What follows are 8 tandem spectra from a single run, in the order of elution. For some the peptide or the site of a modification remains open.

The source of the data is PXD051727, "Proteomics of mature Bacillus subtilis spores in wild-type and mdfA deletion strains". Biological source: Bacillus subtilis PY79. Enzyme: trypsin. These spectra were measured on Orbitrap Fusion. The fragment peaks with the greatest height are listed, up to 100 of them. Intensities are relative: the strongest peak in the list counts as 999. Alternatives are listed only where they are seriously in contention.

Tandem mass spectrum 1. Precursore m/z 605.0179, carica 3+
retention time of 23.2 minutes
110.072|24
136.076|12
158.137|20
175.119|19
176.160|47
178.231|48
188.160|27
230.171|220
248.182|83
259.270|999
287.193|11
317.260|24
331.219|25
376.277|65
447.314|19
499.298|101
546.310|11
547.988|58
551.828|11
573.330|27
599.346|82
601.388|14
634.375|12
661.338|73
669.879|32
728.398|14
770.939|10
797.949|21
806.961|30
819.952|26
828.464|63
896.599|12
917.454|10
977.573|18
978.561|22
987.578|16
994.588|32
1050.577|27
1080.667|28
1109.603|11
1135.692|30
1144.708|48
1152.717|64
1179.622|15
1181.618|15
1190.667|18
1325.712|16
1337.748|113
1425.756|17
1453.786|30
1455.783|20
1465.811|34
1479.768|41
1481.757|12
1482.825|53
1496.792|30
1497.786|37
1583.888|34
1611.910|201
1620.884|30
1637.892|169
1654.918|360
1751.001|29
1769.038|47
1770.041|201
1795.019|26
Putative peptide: (tmt)-TSQN(deam)QQYK(tmt)K(tmt), possible, 60%
Fragment matches:
* 136.076 = imm. Y
* 230.171 = whole tag
* 331.219 = b1
* 376.277 = y1
* 546.310 = b3
* 599.346 = precursor-NH3+++
* 634.375 = y6++
* 661.338 = b4
* 896.599 = y3
* 917.454 = b6
* 1135.692 = y5-NH3
* 1152.717 = y5
* 1465.811 = y8-NH3
* 1482.825 = y8

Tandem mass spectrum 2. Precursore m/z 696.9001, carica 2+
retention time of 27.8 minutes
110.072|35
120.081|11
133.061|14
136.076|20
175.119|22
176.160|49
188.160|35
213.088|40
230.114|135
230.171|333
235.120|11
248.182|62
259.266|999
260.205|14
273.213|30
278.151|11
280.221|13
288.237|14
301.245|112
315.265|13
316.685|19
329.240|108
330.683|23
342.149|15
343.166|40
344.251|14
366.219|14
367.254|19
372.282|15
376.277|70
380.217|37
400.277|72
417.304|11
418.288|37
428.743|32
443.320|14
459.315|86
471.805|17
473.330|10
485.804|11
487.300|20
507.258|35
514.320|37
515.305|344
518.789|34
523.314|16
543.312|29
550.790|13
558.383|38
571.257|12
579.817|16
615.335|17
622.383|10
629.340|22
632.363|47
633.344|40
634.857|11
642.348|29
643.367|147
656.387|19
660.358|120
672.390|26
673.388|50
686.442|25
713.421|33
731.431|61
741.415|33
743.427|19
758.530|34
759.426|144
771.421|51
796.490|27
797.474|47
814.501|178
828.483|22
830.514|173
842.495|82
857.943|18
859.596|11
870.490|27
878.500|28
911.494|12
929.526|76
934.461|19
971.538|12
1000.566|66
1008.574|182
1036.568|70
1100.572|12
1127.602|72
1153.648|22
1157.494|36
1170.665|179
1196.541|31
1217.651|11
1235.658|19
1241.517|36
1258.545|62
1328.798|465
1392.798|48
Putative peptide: (tmt)-VAN(deam)QQVM(ox)K(tmt), confident, 99%
Calculated mass: 1391.7848 Da | Matched intensity: 31% | Bonds covered: 7 of 7
Fragment matches:
* 230.171 = whole tag
* 301.245 = a1
* 329.240 = b1
* 372.282 = a2
* 376.277 = y1
* 400.277 = b2
* 459.315 = y2-CH4SO
* 515.305 = b3
* 523.314 = y2
* 558.383 = y3-CH4SO
* 622.383 = y3
* 643.367 = b4
* 686.442 = y4-CH4SO
* 743.427 = a5
* 771.421 = b5
* 814.501 = y5-CH4SO
* 842.495 = a6
* 870.490 = b6
* 878.500 = y5
* 929.526 = y6-CH4SO
* 1000.566 = y7-CH4SO
* 1392.798 = precursor

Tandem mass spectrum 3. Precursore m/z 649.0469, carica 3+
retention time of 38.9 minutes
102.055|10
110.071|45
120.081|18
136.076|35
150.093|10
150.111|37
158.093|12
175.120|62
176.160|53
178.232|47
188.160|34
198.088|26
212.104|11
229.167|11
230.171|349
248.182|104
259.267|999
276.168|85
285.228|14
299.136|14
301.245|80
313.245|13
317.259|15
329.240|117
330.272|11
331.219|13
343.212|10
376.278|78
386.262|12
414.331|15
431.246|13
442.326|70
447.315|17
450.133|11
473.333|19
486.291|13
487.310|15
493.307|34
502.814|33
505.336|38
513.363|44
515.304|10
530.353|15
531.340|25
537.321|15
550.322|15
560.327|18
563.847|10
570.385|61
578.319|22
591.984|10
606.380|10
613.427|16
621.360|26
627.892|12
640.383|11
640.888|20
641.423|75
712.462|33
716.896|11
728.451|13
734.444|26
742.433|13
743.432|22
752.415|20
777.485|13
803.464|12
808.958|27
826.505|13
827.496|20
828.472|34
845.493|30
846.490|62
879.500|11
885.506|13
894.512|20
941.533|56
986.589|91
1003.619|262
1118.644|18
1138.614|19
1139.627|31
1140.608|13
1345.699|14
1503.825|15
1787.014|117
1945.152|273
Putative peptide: (tmt)-VIAGAANN(deam)QLK(tmt)ETR picked at isotope +1, probable, 90%
Calculated mass: 1943.1206 Da | Matched intensity: 35% | Bonds covered: 10 of 13
Fragment matches:
* 102.055 = imm. E
* 158.093 = y1-NH3
* 175.120 = y1
* 230.171 = whole tag
* 276.168 = y2
* 301.245 = a1
* 329.240 = b1
* 414.331 = a2
* 442.326 = b2
* 493.307 = y6-H2O++
* 513.363 = b3
* 570.385 = b4
* 613.427 = a5
* 641.423 = b5
* 712.462 = b6
* 728.451 = int QLK(tmt)E
* 826.505 = b7
* 885.506 = b13++
* 941.533 = b8
* 986.589 = y6-NH3
* 1003.619 = y6
* 1118.644 = y7

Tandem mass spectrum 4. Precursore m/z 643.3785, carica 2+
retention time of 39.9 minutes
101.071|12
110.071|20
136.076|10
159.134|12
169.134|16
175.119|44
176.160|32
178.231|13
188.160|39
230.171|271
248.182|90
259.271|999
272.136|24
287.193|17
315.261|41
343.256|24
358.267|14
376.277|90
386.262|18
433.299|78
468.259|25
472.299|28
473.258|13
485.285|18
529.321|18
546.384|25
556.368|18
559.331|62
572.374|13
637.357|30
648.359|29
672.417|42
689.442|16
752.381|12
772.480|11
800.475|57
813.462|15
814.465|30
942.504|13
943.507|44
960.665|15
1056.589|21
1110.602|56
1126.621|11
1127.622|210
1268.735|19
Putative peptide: (tmt)-IESIQPVNR picked at isotope +1, probable, 90%
Calculated mass: 1283.7400 Da | Matched intensity: 28% | Bonds covered: 6 of 8
Fragment matches:
* 101.071 = imm. Q
* 175.119 = y1
* 230.171 = whole tag
* 272.136 = y2-NH3
* 315.261 = a1
* 343.256 = b1
* 468.259 = y4-NH3
* 472.299 = b2
* 485.285 = y4
* 559.331 = b3
* 672.417 = b4
* 772.480 = a5
* 800.475 = b5
* 813.462 = y7
* 814.465 = y7 isotope
* 942.504 = y8
* 943.507 = y8 isotope

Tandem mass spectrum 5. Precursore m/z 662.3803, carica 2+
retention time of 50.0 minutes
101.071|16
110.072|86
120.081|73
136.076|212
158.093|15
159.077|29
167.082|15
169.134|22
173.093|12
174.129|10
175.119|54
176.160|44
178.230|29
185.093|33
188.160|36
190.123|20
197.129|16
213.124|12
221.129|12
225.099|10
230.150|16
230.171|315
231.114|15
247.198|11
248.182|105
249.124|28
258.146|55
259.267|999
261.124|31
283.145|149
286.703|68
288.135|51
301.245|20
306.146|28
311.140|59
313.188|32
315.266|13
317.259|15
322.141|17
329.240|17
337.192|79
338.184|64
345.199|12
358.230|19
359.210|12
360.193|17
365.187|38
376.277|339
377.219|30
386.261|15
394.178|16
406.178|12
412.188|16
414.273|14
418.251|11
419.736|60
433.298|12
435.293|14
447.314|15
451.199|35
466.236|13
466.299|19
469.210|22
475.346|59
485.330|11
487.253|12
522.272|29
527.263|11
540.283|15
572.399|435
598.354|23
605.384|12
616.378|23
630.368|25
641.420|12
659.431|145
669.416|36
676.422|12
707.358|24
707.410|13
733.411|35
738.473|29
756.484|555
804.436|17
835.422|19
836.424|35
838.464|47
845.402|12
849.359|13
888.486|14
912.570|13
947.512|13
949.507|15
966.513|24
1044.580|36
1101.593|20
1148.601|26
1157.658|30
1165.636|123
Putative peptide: YFTGVPSPVK(tmt), confident, 99%
Calculated mass: 1322.7437 Da | Matched intensity: 46% | Bonds covered: 8 of 9
Fragment matches:
* 120.081 = imm. F
* 136.076 = imm. Y
* 230.171 = whole tag
* 258.146 = int TGV
* 283.145 = a2
* 288.135 = int FTG-H2O
* 306.146 = int FTG
* 311.140 = b2
* 376.277 = y1
* 394.178 = b3-H2O
* 412.188 = b3
* 451.199 = b4-H2O
* 469.210 = b4
* 475.346 = y2
* 572.399 = y3
* 641.420 = y4-H2O
* 659.431 = y4
* 738.473 = y5-H2O
* 756.484 = y5
* 912.570 = y7

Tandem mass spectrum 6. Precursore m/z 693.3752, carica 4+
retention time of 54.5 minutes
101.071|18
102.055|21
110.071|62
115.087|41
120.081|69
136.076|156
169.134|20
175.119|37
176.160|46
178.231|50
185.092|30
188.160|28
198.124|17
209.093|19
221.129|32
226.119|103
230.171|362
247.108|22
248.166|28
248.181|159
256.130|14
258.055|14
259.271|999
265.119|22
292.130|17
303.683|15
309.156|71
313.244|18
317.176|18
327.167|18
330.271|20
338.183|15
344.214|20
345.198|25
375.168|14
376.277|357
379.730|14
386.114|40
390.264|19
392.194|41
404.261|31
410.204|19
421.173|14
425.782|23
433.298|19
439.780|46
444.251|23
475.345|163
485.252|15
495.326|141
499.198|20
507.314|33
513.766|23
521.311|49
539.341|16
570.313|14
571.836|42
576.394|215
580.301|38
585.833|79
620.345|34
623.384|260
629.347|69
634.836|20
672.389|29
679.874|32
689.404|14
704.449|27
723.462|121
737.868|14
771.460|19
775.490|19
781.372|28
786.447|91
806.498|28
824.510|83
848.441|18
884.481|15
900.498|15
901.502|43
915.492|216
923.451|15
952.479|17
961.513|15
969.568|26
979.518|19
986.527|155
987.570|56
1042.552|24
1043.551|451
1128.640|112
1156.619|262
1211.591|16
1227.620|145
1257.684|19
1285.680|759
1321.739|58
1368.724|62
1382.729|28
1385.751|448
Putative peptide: K(tmt)HQYEAGLEPQTTAYTFTVK(tmt), confident, 99%
Calculated mass: 2769.4743 Da | Matched intensity: 59% | Bonds covered: 14 of 19
Fragment matches:
* 101.071 = imm. Q
* 102.055 = imm. E
* 110.071 = imm. H
* 120.081 = imm. F
* 136.076 = imm. Y
* 198.124 = int PQ-CO
* 226.119 = int PQ
* 230.171 = whole tag
* 247.108 = int YT-H2O
* 248.166 = b2++
* 265.119 = int YT
* 292.130 = int QY
* 303.683 = b3-NH3++
* 309.156 = int PQT-H2O
* 327.167 = int PQT
* 330.271 = a1
* 376.277 = y1
* 421.173 = int QYE
* 475.345 = y2
* 485.252 = b6-NH3++
* 495.326 = b2
* 513.766 = b7-NH3++
* 570.313 = b8-NH3++
* 576.394 = y3
* 623.384 = b3
* 723.462 = y4
* 786.447 = b4
* 806.498 = y5-H2O
* 824.510 = y5
* 848.441 = b13-NH3++
* 884.481 = y14-NH3++
* 915.492 = b5
* 969.568 = y6-H2O
* 986.527 = b6
* 987.570 = y6
* 1043.551 = b7
* 1257.684 = a9
* 1285.680 = b9
* 1382.729 = b10
* 1385.751 = precursor++

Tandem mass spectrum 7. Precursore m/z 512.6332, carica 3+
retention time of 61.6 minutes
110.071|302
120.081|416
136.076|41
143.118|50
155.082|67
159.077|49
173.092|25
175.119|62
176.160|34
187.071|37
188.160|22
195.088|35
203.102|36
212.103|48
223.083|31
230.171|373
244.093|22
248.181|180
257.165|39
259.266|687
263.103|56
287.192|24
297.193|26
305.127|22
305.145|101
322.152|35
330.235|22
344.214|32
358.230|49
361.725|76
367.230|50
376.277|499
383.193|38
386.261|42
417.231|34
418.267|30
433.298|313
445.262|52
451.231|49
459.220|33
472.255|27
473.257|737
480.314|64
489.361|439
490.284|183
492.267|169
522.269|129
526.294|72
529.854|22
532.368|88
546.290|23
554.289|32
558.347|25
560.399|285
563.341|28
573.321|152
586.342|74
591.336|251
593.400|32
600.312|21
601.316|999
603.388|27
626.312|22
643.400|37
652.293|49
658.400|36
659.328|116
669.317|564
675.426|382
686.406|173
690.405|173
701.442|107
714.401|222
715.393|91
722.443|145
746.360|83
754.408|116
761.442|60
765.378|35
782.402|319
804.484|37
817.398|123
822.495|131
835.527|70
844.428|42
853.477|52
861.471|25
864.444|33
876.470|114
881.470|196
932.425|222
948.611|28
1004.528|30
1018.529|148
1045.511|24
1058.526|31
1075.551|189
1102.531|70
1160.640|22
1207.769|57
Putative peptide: (tmt)-GADQIFN(deam)ALK(tmt), confident, 99%
Calculated mass: 1534.8761 Da | Matched intensity: 40% | Bonds covered: 9 of 9
Fragment matches:
* 120.081 = imm. F
* 230.171 = whole tag
* 287.192 = b1
* 330.235 = a2
* 358.230 = b2
* 376.277 = y1
* 445.262 = a3
* 473.257 = b3
* 489.361 = y2
* 560.399 = y3
* 573.321 = a4
* 601.316 = b4
* 658.400 = y4-NH3
* 675.426 = y4
* 686.406 = a5
* 714.401 = b5
* 822.495 = y5
* 861.471 = b6

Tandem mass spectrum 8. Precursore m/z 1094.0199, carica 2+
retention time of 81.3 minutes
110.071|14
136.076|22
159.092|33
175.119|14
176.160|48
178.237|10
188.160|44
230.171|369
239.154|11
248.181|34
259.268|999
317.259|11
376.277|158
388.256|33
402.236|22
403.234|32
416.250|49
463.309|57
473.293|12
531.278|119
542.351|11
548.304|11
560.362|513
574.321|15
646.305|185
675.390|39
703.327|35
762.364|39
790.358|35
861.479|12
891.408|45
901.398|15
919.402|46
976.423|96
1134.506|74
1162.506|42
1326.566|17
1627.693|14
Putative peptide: (tmt)-WDDGSEGWYWDPSK(tmt) picked at isotope +1, confident, 99%
Calculated mass: 2185.0158 Da | Matched intensity: 60% | Bonds covered: 12 of 13
Fragment matches:
* 136.076 = imm. Y
* 159.092 = imm. W
* 230.171 = whole tag
* 376.277 = y1
* 388.256 = a1
* 416.250 = b1
* 463.309 = y2
* 531.278 = b2
* 542.351 = y3-H2O
* 560.362 = y3
* 646.305 = b3
* 675.390 = y4
* 703.327 = b4
* 762.364 = a5
* 790.358 = b5
* 891.408 = a6
* 901.398 = b6-H2O
* 919.402 = b6
* 976.423 = b7
* 1134.506 = a8
* 1162.506 = b8